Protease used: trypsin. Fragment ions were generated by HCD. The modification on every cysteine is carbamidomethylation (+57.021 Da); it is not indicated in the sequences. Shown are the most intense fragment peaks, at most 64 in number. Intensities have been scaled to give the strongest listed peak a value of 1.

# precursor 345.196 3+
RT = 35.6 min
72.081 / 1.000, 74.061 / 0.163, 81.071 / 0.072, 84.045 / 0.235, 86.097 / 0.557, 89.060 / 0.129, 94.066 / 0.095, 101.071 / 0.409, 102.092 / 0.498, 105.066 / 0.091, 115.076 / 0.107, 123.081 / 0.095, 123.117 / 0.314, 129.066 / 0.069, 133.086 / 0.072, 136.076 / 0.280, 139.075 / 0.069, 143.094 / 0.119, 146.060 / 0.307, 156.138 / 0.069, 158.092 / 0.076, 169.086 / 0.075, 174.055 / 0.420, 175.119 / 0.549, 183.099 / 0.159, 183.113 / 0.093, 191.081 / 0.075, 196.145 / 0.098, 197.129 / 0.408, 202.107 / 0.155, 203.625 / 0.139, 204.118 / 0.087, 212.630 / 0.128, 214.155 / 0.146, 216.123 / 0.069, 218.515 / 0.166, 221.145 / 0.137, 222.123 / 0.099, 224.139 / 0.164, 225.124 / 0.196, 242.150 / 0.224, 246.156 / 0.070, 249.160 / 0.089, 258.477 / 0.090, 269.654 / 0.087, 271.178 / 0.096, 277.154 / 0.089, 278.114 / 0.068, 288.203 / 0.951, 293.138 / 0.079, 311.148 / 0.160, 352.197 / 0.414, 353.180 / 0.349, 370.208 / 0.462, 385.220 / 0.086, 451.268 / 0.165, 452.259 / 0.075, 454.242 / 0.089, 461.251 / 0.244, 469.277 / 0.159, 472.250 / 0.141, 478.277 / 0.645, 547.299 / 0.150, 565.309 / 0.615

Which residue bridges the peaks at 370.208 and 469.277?
A difference of 99.069 is observed; it matches valine (V), residue mass 99.068.

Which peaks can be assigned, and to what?
175.119 y1, 288.203 y2, 478.277 y3, 565.309 y4, 242.150 b2, 370.208 b3, 469.277 b4, 158.092 y1-NH3, 271.178 y2-NH3, 461.251 y3-NH3, 547.299 y4-H2O, 224.139 b2-H2O, 225.124 b2-NH3, 352.197 b3-H2O, 353.180 b3-NH3, 451.268 b4-H2O, 101.071 a1, 214.155 a2, 278.114 int(SW(kyn)), 72.081 Imm-V, 84.045 Imm-Q-NH3, 86.097 Imm-L/I

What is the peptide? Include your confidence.
QIQVSW(kyn)LR (prob. 0.90)

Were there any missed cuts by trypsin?
Zero.

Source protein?
Immunoglobulin heavy constant mu (IGHM, P01871), residues 143 to 150.

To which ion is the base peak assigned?
The peak at m/z 72.081 is the ion Imm-V, which here means the immonium ion of valine.